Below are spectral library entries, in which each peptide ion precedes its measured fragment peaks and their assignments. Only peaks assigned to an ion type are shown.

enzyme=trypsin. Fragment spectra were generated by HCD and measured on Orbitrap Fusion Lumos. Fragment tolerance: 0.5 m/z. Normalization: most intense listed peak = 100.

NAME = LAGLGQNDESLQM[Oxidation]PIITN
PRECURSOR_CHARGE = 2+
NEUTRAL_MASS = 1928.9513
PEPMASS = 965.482
MZ	Intensity [%]	ion
234.1	64	y2
242.1	29	b3
327.2	28	a4
347.2	27	y3
355.2	28	b4
557.3	100	y5
558.4	36	y5 M+1
704.5	26	y6
752.4	31	b8-NH3
769.4	33	b8
985.5	40	b10
1098.7	30	b11
1226.6	72	b12
1227.7	26	b12 M+1
1355.7	30	b13-H2O
1356.6	36	b13-NH3
1373.7	70	b13
1374.6	51	b13 M+1
END
Match confidence: near certain